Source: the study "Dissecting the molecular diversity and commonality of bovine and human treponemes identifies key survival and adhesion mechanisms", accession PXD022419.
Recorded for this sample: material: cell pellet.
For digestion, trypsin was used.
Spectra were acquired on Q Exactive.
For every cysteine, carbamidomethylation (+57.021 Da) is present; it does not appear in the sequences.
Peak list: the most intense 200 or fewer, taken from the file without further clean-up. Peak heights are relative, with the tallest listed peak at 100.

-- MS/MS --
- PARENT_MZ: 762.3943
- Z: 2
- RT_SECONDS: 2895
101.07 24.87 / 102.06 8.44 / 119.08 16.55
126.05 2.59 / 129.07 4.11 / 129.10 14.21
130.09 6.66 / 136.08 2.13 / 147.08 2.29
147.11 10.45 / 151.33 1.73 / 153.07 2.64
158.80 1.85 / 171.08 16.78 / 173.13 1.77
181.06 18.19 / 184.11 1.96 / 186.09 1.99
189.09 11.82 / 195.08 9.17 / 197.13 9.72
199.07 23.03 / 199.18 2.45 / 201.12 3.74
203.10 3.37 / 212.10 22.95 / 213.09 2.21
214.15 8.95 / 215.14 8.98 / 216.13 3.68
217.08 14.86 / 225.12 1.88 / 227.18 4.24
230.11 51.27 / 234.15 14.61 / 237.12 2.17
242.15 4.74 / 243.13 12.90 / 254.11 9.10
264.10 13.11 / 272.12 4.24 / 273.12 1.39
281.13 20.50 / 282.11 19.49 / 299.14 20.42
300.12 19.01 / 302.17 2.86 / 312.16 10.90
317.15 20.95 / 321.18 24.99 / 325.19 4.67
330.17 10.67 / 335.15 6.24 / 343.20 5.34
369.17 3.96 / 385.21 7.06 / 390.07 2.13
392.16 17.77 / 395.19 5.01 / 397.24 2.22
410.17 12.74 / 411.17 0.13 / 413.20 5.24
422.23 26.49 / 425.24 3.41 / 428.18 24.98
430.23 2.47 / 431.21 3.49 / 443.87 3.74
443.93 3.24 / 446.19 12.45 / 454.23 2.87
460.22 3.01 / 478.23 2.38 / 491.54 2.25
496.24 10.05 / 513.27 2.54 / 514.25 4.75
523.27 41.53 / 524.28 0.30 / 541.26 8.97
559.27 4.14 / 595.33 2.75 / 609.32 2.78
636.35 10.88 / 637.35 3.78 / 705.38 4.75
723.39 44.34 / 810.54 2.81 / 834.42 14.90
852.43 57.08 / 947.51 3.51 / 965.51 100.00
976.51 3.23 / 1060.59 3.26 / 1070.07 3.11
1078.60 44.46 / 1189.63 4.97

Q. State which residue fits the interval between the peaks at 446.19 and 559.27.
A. Subtraction gives 113.08, which matches the residue mass of leucine or isoleucine (L/I) (113.08).

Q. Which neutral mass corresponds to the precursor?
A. Evaluating 2 × (m/z − 1.00728) gives 1522.774 Da.

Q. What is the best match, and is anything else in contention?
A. ESTQIIESLTTSSK (confident)

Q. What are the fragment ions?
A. 101.07 imm Q, 102.06 a1, 129.10 y1-18, 130.09 y1-17, 147.11 y1, 173.13 internal SL-28, 189.09 a2, 197.13 internal LT-18, 199.07 b2-18, 199.18 internal II-28, 201.12 internal SL, 203.10 internal TT, 212.10 internal TQ-18, 214.15 internal QI-28, 215.14 internal LT, 216.13 y2-18, 217.08 b2, 225.12 internal IE-18, 227.18 internal II, 230.11 internal TQ, 234.15 y2, 242.15 internal QI, 243.13 internal IE, 299.14 internal STQ-18, 300.12 b3-18, 302.17 internal SLT, 312.16 internal IES-18, 317.15 internal STQ, 321.18 y3, 325.19 internal TQI-18, 330.17 internal IES, 343.20 internal TQI, 422.23 y4, 428.18 b4-18, 430.23 internal STQI, 431.21 internal ESLT, 446.19 b4, 523.27 y5, 524.28 y5+i, 541.26 b5-18, 559.27 b5, 595.33 y11-17(2+), 636.35 y6, 705.38 y7-18, 723.39 y7, 834.42 y8-18, 852.43 y8, 947.51 y9-18, 965.51 y9, 1060.59 y10-18, 1078.60 y10, 1189.63 y11-17

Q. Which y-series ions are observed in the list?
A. y1, y2, y3, y4, y5, y6, y7, y8, y9 and y10.

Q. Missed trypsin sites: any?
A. The peptide contains none.

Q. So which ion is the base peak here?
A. The peak at m/z 965.51 is y9: the last 9 residues (IESLTTSSK), charge 1+.